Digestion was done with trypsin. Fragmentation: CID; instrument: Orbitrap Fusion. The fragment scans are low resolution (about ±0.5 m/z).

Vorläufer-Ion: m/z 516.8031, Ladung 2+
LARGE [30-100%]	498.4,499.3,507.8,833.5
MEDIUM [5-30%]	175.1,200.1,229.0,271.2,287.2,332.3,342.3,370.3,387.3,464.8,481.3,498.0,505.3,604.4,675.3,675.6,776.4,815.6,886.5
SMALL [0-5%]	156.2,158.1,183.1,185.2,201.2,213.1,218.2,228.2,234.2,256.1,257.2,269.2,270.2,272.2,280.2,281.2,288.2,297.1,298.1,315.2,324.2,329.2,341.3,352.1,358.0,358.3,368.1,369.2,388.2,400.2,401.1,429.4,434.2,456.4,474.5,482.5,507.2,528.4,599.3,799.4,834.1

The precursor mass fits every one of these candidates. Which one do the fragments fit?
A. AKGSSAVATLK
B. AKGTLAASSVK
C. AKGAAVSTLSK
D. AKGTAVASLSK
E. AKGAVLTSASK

D: AKGTAVASLSK. Series b and y, matched ions: 7 for A, 10 for B, 10 for C, 17 for D and 10 for E.

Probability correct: 0.99
Peak labels: 234.2: y2, 434.2: y4, 505.3: y5, 604.4: y6, 675.3: y7, 776.4: y8, 833.5: y9, 481.3: y10++, 200.1: b2, 257.2: b3, 358.3: b4, 429.4: b5, 528.4: b6, 599.3: b7, 799.4: b9, 886.5: b10, 183.1: b2-NH3, 341.3: b4-NH3, 507.8: parent-H2O++